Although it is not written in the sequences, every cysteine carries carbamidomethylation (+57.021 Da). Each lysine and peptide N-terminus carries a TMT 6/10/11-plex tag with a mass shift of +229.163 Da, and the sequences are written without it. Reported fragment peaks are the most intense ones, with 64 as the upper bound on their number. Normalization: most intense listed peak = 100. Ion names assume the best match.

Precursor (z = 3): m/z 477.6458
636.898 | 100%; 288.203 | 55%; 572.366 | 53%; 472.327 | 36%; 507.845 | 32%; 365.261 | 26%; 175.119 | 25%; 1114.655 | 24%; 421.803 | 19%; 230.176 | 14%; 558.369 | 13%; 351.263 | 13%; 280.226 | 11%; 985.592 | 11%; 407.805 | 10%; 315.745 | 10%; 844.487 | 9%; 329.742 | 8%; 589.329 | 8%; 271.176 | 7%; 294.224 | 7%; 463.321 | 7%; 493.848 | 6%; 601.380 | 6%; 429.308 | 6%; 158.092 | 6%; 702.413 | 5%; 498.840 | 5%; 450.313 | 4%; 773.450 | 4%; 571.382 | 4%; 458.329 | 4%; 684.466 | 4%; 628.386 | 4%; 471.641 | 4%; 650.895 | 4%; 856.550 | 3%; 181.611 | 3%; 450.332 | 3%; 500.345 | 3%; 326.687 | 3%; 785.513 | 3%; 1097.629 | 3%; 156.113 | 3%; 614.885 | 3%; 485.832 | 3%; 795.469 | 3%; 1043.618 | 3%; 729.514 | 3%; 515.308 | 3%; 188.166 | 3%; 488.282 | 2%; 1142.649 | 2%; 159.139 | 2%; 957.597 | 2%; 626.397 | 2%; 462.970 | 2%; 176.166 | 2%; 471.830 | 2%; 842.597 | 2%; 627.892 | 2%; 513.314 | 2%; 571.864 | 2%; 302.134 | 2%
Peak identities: 158.092: y1-NH3, 175.119: y1, 271.176: y2-NH3, 288.203: y2, 294.224: b1++, 329.742: b2++, 365.261: b3++, 421.803: b4++, 463.321: b5-H2O++, 471.641: precursor-H2O+++, 472.327: b5++, 488.282: y4, 498.840: b6-H2O++, 507.845: b6++, 572.366: b7++, 589.329: y5, 702.413: y6, 729.514: b3, 773.450: y7, 842.597: b4, 844.487: y8
Assignment: KAAITAEIR, almost certain
Modified residues: only the fixed ones | Chemical formula: C58[13C]8H117N15[15N]2O17 | Mass error: +9.3 ppm | Matched intensity: 51% | Cleavages seen: 8 of 8 | Protein's organism: Escherichia coli | Precursor neutral mass: 1429.916 Da | Order not fixed by the main ion series: none

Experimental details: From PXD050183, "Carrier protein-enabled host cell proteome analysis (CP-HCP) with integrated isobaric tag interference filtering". This one is from Escherichia coli. Proteolysis: trypsin. Spectra were recorded on Orbitrap Fusion using HCD fragmentation.